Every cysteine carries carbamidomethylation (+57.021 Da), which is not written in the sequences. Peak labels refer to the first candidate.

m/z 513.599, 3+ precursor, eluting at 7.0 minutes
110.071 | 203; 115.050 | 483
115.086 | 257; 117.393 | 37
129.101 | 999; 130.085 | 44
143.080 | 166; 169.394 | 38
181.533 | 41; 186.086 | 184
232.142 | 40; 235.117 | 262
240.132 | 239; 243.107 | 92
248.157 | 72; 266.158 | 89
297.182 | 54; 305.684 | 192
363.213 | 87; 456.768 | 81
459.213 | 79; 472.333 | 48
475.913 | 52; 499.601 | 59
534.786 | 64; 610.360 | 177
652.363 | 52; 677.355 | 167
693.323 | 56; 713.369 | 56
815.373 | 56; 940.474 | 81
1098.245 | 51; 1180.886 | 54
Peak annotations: 110.07 = imm H, 115.05 = b1, 129.10 = y1-H2O, 130.09 = y1-NH3, 186.09 = b2, 243.11 = b3, 248.16 = y2, 305.68 = y5++, 534.79 = y10++, 610.36 = y5, 677.36 = y13++, 940.47 = y9
Proposed peptide: [Carbamyl]-AAGVEKGSGEPHKTK, probability 0.80; else none of these, probability 0.20
Measured neutral mass: 1537.775 Da

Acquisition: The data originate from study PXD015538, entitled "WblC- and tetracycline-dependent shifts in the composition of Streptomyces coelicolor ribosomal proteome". Species sampled: Streptomyces coelicolor A3(2). Sample details: strain: A3(2); material: 70S ribosome fraction; genotype: wblC deletion mutant; treatment: tetracycline; dose: 0.25 µg/ml; time: 2 h. Protease: trypsin. Spectra were recorded on Q Exactive using HCD fragmentation.